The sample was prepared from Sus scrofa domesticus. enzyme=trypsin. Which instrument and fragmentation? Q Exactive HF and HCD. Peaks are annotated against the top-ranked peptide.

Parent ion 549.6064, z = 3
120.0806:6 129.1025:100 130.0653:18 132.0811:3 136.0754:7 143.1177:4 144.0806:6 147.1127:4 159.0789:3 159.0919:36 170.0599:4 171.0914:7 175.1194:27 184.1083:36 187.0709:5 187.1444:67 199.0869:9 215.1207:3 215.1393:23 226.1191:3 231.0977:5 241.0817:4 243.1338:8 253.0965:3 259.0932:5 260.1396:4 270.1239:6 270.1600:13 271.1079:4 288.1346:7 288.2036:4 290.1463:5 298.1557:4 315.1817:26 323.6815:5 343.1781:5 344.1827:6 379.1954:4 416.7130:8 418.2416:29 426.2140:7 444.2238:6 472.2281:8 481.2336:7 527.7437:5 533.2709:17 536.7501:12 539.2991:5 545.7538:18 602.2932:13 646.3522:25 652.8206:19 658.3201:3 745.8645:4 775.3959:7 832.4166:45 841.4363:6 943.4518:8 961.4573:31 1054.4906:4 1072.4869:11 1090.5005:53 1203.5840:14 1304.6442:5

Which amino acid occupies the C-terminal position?
R = arginine.

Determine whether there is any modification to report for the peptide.
Yes, this peptide has carbamidomethylation on the N-terminus.

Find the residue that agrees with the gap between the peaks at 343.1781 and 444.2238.
The interval measures 101.0457 and matches threonine (T), residue mass 101.0477.

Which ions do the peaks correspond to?
129.1025 a1 | 159.0919 imm. W | 175.1194 y1 | 187.0709 internal EG | 187.1444 internal TI-CO | 215.1393 internal TI | 231.0977 internal EE-CO | 241.0817 internal EE-H2O | 243.1338 internal IE | 259.0932 internal EE | 260.1396 internal WT-CO | 270.1239 internal WT-H2O | 288.1346 internal WT | 290.1463 y2 | 315.1817 a2 | 323.6815 y5(2+) | 343.1781 b2 | 344.1827 internal TIE | 379.1954 y6-H2O(2+) | 416.7130 y7(2+) | 418.2416 y3 | 426.2140 b3-H2O | 444.2238 b3 | 472.2281 y8-H2O(2+) | 481.2336 y8(2+) | 533.2709 y4 | 536.7501 y9-H2O(2+) | 539.2991 b4-H2O | 545.7538 y9(2+) | 602.2932 y10(2+) | 646.3522 y5 | 652.8206 y11(2+) | 745.8645 y12(2+) | 775.3959 y6 | 832.4166 y7 | 943.4518 y8-H2O | 961.4573 y8 | 1072.4869 y9-H2O | 1090.5005 y9 | 1203.5840 y10 | 1304.6442 y11

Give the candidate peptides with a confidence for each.
[Carbamidomethyl]-VWTIEEGELDKDR
Assignment confidence: good, 85%

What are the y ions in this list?
y1, y2, y3, y4, y5, y6, y7, y8, y9, y10, y11 and y12.

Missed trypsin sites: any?
The sequence shows 1: after K11.

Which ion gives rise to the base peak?
m/z 129.1025, ion a1, the first residue (V), charge 1+, minus CO.